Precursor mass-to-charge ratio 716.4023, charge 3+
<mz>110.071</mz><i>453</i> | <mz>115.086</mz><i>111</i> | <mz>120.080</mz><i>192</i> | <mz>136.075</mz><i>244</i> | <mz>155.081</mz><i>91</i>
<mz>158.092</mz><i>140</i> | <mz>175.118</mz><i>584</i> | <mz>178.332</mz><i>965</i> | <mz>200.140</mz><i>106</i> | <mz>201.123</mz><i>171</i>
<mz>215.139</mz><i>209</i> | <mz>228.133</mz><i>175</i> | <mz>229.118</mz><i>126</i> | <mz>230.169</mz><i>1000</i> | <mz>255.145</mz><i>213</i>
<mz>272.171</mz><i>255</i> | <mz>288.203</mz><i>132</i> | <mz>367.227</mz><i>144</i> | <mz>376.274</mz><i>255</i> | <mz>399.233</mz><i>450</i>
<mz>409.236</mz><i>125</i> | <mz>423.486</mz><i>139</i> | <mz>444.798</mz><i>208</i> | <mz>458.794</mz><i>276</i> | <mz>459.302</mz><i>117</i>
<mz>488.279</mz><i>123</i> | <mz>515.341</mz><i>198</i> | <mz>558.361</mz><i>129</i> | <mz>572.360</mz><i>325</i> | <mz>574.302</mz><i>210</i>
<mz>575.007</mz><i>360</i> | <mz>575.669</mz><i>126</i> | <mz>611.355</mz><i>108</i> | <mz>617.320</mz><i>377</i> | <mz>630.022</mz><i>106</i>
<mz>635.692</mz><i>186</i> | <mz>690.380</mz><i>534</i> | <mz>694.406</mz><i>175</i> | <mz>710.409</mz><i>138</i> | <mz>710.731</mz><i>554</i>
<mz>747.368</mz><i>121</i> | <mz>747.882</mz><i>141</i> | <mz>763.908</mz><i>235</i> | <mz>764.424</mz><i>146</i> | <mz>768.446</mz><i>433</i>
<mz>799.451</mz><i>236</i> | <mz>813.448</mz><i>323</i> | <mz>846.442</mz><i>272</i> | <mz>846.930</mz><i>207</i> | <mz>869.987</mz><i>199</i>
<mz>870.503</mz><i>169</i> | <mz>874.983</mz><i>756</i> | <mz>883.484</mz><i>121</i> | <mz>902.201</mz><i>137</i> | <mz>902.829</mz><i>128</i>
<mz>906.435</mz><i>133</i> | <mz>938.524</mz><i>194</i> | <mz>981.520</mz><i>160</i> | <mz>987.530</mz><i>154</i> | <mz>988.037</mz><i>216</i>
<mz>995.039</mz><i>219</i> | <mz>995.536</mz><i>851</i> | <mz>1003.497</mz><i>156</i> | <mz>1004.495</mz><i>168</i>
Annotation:
y1 175.118
y2 272.171
y3 409.236
y6 768.446
y7 883.484
y9²⁺ 694.406
y12²⁺ 874.983
y13³⁺ 635.692
b3 399.233
b9²⁺ 690.380
b10²⁺ 763.908
b11²⁺ 813.448
b12²⁺ 869.987
b13²⁺ 938.524
y1-NH3 158.092
y2-NH3 255.145
a2 215.139
prec-H2O³⁺ 710.409
prec-NH3³⁺ 710.731
PYTFK[+229.1629]D internal 981.520
imm H 110.071
imm F 120.080
imm Y 136.075
tag ion 230.169
Peptide: LERPYTFK[+229.1629]DFVLHPR
Confidence: confident
Mods: a TMT 6/10/11-plex tag on K8
Calculated monoisotopic mass: 2146.1890 Da
Precursor error: -1.8 ppm
Explained intensity: 48%
Cleavages seen: 10 of 14
Order taken from the database: L1-E2, P4-T6, F7-K8

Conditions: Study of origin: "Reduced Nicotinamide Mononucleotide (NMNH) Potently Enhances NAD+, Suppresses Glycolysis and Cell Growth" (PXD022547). The sample was sourced from Homo sapiens. Experimental condition: material: cultured cells. Cleavage enzyme: trypsin. For these measurements the instrument was Orbitrap Fusion Lumos and fragmentation was done by HCD.